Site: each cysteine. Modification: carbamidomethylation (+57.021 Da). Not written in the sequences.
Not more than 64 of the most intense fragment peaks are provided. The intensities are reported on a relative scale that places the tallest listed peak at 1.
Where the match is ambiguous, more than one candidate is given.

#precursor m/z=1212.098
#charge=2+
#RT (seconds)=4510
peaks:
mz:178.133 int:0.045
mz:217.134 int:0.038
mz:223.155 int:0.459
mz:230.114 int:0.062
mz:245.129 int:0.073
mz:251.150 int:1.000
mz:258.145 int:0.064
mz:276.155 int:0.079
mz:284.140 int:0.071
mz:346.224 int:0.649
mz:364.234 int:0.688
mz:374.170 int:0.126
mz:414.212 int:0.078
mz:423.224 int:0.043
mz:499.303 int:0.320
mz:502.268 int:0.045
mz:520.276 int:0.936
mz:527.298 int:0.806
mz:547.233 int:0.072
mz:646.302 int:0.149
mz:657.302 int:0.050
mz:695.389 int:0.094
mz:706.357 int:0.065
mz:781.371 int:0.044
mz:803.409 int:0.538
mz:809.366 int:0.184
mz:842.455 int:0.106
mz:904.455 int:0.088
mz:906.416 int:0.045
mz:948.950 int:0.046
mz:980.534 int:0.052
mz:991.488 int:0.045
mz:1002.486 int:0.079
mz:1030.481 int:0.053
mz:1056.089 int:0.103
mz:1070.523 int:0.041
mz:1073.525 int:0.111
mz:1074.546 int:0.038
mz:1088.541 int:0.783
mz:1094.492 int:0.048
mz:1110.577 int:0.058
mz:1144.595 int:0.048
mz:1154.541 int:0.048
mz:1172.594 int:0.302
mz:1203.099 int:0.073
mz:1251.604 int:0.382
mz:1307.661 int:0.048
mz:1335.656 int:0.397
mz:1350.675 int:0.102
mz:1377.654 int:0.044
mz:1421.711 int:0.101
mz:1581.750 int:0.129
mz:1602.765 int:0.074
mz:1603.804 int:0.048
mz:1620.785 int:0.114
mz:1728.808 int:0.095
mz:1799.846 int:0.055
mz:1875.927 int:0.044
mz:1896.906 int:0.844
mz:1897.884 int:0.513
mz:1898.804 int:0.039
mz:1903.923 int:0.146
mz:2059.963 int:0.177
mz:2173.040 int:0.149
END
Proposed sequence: HLLYPAFCAVYPSTPWPFEK (confidence 0.99)
Calculated mass: 2422.1820 Da | Intensity explained: 88% | Bond coverage: 17 of 19 | Taxon: Psylliodes chrysocephalus | Observed mass: 2422.181 Da | Order taken from the database: H1-L2, E19-K20
Identified fragments: 251.150 (b_2); 520.276 (y_4); 1896.906 (y_16); 527.298 (b_4); 1088.541 (y_9); 364.234 (b_3); 346.224 (b_3-H2O); 803.409 (y_6); 223.155 (a_2); 1335.656 (b_11); 1251.604 (y_10); 499.303 (a_4); 1172.594 (b_10); 2059.963 (y_17); 646.302 (PAFCAV internal); 2173.040 (y_18); 1903.923 (b_16); 1581.750 (y_13); 374.170 (PFE internal); 1620.785 (b_14); 1073.525 (b_9); 842.455 (b_7); 1350.675 (y_11); 1421.711 (y_12); 1728.808 (y_14); 695.389 (b_6); 904.455 (y_7); 276.155 (y_2); 1002.486 (b_8); 1602.765 (b_14-H2O); 245.129 (PF internal); 1203.099 (precursor-H2O²⁺); 547.233 (PAFCA internal); 284.140 (PW internal); 706.357 (y_5); 258.145 (y_2-H2O); 1799.846 (y_15); 1030.481 (y_17²⁺); 657.302 (PWPFE internal); 1307.661 (a_11); 1144.595 (a_10); 948.950 (y_16²⁺); 502.268 (y_4-H2O); 991.488 (y_8); 1875.927 (a_16); 423.224 (y_3); 1070.523 (y_9-H2O); 217.134 (PF-CO internal)

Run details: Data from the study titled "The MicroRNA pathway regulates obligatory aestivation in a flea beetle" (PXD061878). The sample was taken from Psylliodes chrysocephalus. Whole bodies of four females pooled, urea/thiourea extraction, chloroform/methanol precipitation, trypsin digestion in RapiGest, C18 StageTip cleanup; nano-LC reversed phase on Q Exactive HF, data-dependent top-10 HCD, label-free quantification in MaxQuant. Recorded for this sample: material: whole body, adult females (pool of 4). Protease: trypsin. Fragmentation was carried out by HCD.